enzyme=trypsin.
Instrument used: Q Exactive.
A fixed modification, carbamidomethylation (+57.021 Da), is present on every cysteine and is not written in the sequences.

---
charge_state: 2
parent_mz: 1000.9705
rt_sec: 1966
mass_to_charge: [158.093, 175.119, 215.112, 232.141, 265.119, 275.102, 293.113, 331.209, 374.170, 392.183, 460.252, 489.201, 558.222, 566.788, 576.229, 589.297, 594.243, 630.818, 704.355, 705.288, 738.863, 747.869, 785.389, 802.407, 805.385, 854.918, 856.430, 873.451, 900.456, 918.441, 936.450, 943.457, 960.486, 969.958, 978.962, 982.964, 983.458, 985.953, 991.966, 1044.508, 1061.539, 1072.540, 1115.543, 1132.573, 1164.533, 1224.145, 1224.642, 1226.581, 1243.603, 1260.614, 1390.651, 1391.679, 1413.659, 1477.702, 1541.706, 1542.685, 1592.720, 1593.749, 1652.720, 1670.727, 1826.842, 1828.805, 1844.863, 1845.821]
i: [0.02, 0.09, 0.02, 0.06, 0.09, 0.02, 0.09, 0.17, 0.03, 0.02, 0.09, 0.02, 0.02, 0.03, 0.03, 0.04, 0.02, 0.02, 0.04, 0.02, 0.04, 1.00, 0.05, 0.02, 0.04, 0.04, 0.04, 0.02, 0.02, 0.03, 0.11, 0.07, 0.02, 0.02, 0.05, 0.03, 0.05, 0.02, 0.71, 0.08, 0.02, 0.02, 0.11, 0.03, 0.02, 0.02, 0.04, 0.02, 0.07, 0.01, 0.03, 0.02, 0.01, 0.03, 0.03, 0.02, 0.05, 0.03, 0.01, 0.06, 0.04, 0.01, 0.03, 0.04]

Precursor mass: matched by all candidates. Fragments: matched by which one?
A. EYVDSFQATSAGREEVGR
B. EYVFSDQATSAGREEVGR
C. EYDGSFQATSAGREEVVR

Answer: A, EYVDSFQATSAGREEVGR.

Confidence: 99%
Peak labels:
mz,ion
158.09,y1-17
175.12,y1
215.11,y2-17
232.14,y2
265.12,a2
275.10,b2-18
293.11,b2
331.21,y3
374.17,b3-18
392.18,b3
460.25,y4
489.20,b4-18
566.79,y11^2
576.23,b5-18
589.30,y5
594.24,b5
630.82,y12^2
704.36,y13^2
738.86,y14-18^2
747.87,y14^2
785.39,y7-17
802.41,y7
805.39,y15^2
854.92,y16^2
856.43,y8-17
873.45,y8
936.45,y17^2
943.46,y9-17
960.49,y9
991.97,parent-18^2
1044.51,y10-17
1061.54,y10
1115.54,y11-17
1132.57,y11
1243.60,y12-17
1260.61,y12
1477.70,y14-17
1541.71,b14
1592.72,y15-17
1652.72,b15-18
1670.73,b15
1826.84,b17